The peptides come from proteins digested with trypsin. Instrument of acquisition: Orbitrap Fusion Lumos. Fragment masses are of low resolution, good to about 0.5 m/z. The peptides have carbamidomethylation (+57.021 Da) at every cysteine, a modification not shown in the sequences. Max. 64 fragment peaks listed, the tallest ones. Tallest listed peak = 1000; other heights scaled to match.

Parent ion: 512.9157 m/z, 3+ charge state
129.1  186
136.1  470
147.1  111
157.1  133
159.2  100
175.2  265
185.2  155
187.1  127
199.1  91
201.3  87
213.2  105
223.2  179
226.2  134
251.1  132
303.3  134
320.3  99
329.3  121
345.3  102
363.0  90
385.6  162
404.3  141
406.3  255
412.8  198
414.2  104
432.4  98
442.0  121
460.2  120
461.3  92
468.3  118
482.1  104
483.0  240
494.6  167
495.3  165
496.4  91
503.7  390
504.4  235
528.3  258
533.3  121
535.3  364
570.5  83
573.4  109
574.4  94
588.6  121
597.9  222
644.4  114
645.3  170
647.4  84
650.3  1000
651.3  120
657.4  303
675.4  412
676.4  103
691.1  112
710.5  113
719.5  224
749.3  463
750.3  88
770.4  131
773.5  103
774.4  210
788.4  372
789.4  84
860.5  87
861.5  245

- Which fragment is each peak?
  [(175.2, "y1 +R"), (406.3, "y3 +AC"), (535.3, "y4 +E"), (650.3, "y5 +D"), (749.3, "y6 +V"), (303.3, "b3 +KSS"), (404.3, "b4 +T"), (251.1, "b5(2+) +P"), (675.4, "b7 +SS"), (788.4, "b8 +I"), (157.1, "y1-H2O"), (199.1, "b2-NH3"), (657.4, "b7-H2O"), (651.3, "y5 isotope"), (676.4, "b7 isotope"), (750.3, "y6 isotope"), (789.4, "b8 isotope")]

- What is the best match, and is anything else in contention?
  KSSTPSSIVDEACR
Probability correct: 99%
Close rivals: none

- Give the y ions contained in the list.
  y1, y3, y4, y5 and y6.

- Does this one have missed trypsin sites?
  Cleavage was missed after K1, for a total of 1.

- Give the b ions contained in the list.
  b3, b4, b5, b7 and b8.